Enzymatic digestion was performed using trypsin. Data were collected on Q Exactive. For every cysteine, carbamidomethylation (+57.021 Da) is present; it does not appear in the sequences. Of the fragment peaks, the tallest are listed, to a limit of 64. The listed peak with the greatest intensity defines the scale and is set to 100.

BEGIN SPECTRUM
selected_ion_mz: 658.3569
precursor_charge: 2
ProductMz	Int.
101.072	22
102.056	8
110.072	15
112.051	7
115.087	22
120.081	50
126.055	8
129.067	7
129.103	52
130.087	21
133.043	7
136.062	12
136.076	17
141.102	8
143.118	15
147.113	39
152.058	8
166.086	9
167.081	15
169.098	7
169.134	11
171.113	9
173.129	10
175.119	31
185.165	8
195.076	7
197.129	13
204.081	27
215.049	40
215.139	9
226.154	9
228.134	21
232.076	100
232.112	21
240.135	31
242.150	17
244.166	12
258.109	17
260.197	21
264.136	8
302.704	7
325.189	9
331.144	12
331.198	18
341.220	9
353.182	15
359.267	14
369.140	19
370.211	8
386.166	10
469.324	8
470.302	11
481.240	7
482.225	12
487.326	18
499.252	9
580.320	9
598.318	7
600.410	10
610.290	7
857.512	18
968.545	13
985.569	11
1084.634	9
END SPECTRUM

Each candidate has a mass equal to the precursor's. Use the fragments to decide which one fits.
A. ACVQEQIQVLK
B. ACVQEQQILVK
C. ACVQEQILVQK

Choice A, ACVQEQIQVLK. The b and y ion matches total 10 for A, 8 for B and 8 for C.

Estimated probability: 99%
Explained peaks:
* 232.076 = b2
* 129.103 = y1-H2O
* 147.113 = y1
* 204.081 = a2
* 101.072 = imm. Q
* 260.197 = y2
* 130.087 = y1-NH3
* 487.326 = y4
* 857.512 = y7
* 359.267 = y3
* 968.545 = y8-NH3
* 331.144 = b3
* 985.569 = y8
* 470.302 = y4-NH3
* 386.166 = internal QEQ
* 600.410 = y5
* 1084.634 = y9
* 341.220 = internal IQV
* 499.252 = internal QEQI
* 370.211 = internal QIQ
* 102.056 = imm. E
* 133.043 = imm. C(cam)